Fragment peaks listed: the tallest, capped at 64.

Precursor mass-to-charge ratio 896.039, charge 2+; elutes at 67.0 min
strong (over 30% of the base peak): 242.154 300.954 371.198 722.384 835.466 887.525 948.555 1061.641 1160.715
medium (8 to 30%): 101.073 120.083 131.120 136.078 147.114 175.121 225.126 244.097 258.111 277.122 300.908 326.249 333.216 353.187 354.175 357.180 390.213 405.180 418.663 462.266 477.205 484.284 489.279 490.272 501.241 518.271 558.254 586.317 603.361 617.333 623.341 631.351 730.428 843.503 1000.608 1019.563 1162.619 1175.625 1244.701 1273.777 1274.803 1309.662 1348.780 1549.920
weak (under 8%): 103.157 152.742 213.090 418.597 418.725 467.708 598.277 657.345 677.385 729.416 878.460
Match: LQEFIVILLPYESVK
Estimated probability: 90%
Other possibilities: none found
Mods: none
Theoretical neutral mass: 1790.0230 Da
Backbone bonds with an ion: 11 of 14
Neutral mass: 1790.063 Da
Residues the ladder does not order: L1-Q2, P10-Y11, S13-V14
Peak labels:
y1 +K 147.114
y3 +SV 333.216
y4 +E 462.266
y6 +PY 722.384
y7 +L 835.466
y8 +L 948.555
y9 +I 1061.641
y10 +V 1160.715
y11 +I 1273.777
y13 +EF 1549.920
b2 +LQ 242.154
b3 +E 371.198
b4 +F 518.271
b5 +I 631.351
b6 +V 730.428
b7 +I 843.503
b2-NH3 225.126
b3-H2O 353.187
b3-NH3 354.175
b4-NH3 501.241
a4 490.272
a5 603.361
prec-NH3^2 887.525
internal QE 258.111
internal EF 277.122
internal IVI 326.249
internal PYES 477.205
internal EFIV 489.279
immonium Q 101.073
immonium F 120.083
immonium Y 136.078

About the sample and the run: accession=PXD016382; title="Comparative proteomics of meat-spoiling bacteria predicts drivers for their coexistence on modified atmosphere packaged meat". The sample: material: bacterial cells; medium: meat simulation medium; time: exponential growth phase. Digest: trypsin. Peptides were fragmented with HCD and the spectra were recorded on Q Exactive HF-X.